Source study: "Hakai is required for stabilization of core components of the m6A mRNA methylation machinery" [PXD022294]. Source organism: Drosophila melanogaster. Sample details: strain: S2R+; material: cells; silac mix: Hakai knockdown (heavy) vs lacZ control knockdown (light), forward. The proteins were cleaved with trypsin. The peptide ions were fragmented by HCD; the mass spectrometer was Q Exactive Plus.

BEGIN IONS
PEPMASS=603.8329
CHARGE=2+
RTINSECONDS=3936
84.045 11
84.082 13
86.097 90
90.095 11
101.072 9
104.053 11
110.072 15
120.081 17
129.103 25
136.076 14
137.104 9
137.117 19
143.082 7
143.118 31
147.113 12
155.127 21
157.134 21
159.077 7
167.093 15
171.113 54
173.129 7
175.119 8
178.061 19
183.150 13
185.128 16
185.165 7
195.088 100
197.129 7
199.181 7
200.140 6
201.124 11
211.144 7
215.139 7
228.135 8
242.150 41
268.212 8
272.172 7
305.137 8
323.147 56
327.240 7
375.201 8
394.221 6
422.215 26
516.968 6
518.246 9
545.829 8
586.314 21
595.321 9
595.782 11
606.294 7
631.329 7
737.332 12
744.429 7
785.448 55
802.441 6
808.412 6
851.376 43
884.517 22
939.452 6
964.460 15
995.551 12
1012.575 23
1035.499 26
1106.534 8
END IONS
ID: GHQVPAAFMIK[+8.0142], secure, 99%
Modifications: a heavy SILAC label on K11
Elemental formula: C49[13C]6H87N13[15N]2O13S
Explained intensity: 53%
Cleavages seen: 6 of 10
From protein: Dipeptidase B, isoform A (Dip-B, Q9VFQ9)
Location: 450-460
Neutral mass: 1205.651 Da
What each peak is: [(84.045, "imm. Q-NH3"), (86.097, "imm. L/I"), (101.072, "imm. Q"), (104.053, "imm. M"), (110.072, "imm. H"), (120.081, "imm. F"), (137.117, "y1-H2O"), (143.082, "int AA"), (155.127, "y1"), (167.093, "a2"), (195.088, "b2"), (197.129, "int VP"), (200.140, "int QV-CO"), (228.135, "int QV"), (268.212, "y2"), (305.137, "b3-H2O"), (323.147, "b3"), (394.221, "a4"), (422.215, "b4"), (518.246, "int PAAFM"), (595.321, "prec-NH3 2+"), (631.329, "int PAAFMI"), (785.448, "y7"), (808.412, "b8"), (884.517, "y8"), (939.452, "b9"), (995.551, "y9-NH3"), (1012.575, "y9")]